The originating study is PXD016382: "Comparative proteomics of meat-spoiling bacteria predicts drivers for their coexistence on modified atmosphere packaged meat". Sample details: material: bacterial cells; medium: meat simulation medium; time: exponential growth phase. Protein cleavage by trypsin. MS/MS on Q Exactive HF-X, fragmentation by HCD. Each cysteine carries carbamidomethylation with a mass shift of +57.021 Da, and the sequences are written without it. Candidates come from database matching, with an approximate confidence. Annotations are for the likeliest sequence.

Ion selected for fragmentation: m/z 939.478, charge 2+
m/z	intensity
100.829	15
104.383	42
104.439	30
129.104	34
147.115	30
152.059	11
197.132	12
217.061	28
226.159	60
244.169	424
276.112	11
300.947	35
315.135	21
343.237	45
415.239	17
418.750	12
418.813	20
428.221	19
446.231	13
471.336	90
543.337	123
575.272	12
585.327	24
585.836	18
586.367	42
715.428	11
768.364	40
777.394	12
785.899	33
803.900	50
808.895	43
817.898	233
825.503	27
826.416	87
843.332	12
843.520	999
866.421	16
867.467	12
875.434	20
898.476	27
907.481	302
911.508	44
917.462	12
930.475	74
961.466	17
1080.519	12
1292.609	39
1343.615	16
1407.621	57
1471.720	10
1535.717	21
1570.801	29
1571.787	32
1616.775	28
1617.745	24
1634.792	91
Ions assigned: {"147.115": "y1", "244.169": "y2", "343.237": "y3", "471.336": "y4", "586.367": "y5", "446.231": "b5", "575.272": "b6", "1080.519": "b10", "1292.609": "b12", "1407.621": "b13", "1535.717": "b14", "768.364": "b14^2", "1634.792": "b15", "817.898": "b15^2", "866.421": "b16^2", "129.104": "y1-H2O", "226.159": "y2-H2O", "315.135": "b4-H2O", "428.221": "b5-H2O", "1471.720": "b14-CH4SO", "1570.801": "b15-CH4SO", "1616.775": "b15-H2O", "1617.745": "b15-NH3", "808.895": "b15-H2O^2", "907.481": "p-CH4SO^2", "930.475": "p-H2O^2"}
Sequence: SGSTIETTM[+15.9949]RPDDKVPK
Match confidence: confident
Alternative assignments: -
Modified residues: oxidation on M9
Elemental formula: C77H132N22O30S
Explained intensity: 50%
Bonds covered: 8 of 16
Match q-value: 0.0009
Protein: Elongation factor P (efp, A0A1D2LCJ3)
Observed mass: 1876.941 Da
Order not fixed by the main ion series: S1-I5, T7-R10, P11-D12